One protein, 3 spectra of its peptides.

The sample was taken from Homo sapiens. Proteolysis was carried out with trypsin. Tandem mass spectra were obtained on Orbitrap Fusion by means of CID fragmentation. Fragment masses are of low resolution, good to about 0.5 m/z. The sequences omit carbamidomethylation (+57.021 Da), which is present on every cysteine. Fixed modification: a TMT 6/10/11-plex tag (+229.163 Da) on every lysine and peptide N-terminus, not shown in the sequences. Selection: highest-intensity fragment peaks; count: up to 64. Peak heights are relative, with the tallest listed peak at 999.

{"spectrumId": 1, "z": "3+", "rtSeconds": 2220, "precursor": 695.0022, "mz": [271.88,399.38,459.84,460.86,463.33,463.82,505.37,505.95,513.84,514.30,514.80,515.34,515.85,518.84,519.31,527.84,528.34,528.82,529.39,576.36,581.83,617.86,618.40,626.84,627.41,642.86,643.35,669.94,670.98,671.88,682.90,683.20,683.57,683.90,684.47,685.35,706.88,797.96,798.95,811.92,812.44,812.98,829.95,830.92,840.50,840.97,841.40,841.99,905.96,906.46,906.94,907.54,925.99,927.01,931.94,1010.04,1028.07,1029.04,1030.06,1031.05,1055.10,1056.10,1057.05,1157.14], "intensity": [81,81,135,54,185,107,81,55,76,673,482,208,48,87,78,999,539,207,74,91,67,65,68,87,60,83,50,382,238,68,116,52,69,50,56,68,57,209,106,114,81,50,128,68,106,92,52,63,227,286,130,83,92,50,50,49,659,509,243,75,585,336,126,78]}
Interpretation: HSQTDQEPTCPLGMPR [0.99]
Fragment matches:
  527.84 b7(2+)
  514.30 y9(2+)
  1028.07 y9
  1055.10 b7
  1029.04 y9 isotope
  669.94 y6
  1056.10 b7 isotope
  906.46 b14(2+)
  797.96 b5
  463.33 b6(2+)
  459.84 y4
  829.95 y7
  682.90 b4
  840.50 b13(2+)
  798.95 b5 isotope
  925.99 b6
  576.36 b8(2+)
  626.84 b9(2+)
  642.86 y11(2+)
  505.37 y9-H2O(2+)
  812.44 b12(2+)
  271.88 y2
  399.38 b5(2+)
  1157.14 y10
  830.92 y7 isotope
  581.83 b3
  706.88 b10(2+)
  460.86 y4 isotope
  927.01 b6 isotope

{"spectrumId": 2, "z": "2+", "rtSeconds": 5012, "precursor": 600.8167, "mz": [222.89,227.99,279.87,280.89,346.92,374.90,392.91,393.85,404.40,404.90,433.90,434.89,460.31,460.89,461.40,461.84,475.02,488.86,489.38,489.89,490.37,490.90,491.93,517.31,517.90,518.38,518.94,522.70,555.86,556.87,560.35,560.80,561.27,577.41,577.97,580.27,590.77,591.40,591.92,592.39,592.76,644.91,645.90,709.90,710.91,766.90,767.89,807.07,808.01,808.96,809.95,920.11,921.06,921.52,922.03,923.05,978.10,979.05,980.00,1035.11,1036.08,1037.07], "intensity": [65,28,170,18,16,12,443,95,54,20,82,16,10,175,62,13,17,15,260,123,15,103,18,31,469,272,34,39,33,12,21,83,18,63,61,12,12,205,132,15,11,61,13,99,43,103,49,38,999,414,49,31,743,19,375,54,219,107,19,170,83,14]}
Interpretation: GFGPGYLGGF [0.99]
Fragment matches:
  808.01 b6
  921.06 b7
  392.91 y4
  808.96 b6 isotope
  978.10 b8
  591.40 precursor-H2O(2+)
  1035.11 b9
  279.87 y3
  979.05 b8 isotope
  766.90 y8
  709.90 y7
  393.85 y4 isotope
  1036.08 b9 isotope
  433.90 b2
  222.89 y2
  644.91 b5
  767.89 y8 isotope
  710.91 y7 isotope
  555.86 y5
  434.89 b2 isotope
  645.90 b5 isotope
  556.87 y5 isotope

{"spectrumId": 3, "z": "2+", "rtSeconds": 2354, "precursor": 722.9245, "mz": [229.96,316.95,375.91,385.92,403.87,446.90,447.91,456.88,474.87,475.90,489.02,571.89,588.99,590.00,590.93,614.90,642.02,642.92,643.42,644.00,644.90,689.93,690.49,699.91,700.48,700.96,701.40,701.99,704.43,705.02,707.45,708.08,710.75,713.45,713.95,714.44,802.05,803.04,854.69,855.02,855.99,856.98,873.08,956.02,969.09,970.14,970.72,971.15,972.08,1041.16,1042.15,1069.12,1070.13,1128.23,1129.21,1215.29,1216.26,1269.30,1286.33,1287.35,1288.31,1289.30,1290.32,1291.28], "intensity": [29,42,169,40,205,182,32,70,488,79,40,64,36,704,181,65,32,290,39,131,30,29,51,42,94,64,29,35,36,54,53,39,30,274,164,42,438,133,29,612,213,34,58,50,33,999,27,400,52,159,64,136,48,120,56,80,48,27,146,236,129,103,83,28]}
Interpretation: SSAPAPDTLK [0.99]
Fragment matches:
  970.14 y7
  590.00 y3
  855.02 b7
  474.87 b3
  802.05 y5
  642.92 b5
  713.45 precursor-H2O(2+)
  855.99 b7 isotope
  403.87 b2
  446.90 a3
  590.93 y3 isotope
  375.91 y1
  1041.16 y8
  1069.12 b9
  803.04 y5 isotope
  1128.23 y9
  475.90 b3 isotope
  456.88 b3-H2O
  571.89 b4
  1042.15 y8 isotope
  873.08 y6
  1129.21 y9 isotope
  705.02 y4
  956.02 b8
  1070.13 b9 isotope
  316.95 b1
  489.02 y2
  385.92 b2-H2O

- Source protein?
  Collagen alpha-4(IV) chain (COL4A4, P53420).